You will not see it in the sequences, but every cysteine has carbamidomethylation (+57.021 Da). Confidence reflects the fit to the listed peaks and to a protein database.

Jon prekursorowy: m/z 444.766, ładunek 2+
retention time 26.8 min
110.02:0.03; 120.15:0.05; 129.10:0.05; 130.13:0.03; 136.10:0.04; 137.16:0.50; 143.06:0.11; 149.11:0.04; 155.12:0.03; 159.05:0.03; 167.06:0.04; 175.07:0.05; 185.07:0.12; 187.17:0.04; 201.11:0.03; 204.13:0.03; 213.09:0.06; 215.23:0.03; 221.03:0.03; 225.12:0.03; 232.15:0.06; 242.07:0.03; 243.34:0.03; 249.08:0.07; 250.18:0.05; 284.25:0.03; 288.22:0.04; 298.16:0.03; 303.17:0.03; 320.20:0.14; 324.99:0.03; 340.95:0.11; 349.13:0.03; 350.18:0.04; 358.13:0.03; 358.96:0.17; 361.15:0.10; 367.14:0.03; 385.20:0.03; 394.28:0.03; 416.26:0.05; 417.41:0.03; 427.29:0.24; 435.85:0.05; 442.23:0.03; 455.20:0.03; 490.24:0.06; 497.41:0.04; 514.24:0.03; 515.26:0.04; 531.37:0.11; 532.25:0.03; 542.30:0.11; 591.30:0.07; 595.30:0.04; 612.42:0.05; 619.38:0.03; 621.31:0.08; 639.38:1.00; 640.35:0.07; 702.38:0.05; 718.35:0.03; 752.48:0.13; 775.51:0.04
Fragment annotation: 185.07 -> y1 +R(+10), 427.29 -> y3 +LE, 542.30 -> y4 +D, 639.38 -> y5 +P, 320.20 -> y5²⁺, 752.48 -> y6 +L, 621.31 -> y5-H2O, 640.35 -> y5 M+1
Ranked matches:
- K(+8)LPDLER(+10) | 90%
- K(+8)LPDIER(+10) | 5%
The sequence fits with Ile and with Leu.
Cleavages seen: 5 of 6
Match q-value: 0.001

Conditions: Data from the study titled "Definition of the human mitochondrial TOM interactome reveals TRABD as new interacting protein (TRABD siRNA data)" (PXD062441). Organism of origin: Homo sapiens. SILAC-labelled HEK293 Flp-In T-REx cells, siRNA knockdown for 72 h, equal lysate amounts mixed, urea lysis, reduction/alkylation, tryptic in-solution digestion; Vanquish Neo UHPLC coupled to Orbitrap Ascend Tribrid. Sample conditions: strain: HEK293 Flp-In T-REx; material: whole cell lysate; medium: SILAC DMEM high glucose with 10% dialyzed FBS; time: 72 h after siRNA transfection; silac mix: TRABD siRNA versus non-targeting siRNA. Enzyme: trypsin. Acquired on Orbitrap Ascend with HCD. Fragment m/z values are accurate only to about 0.5.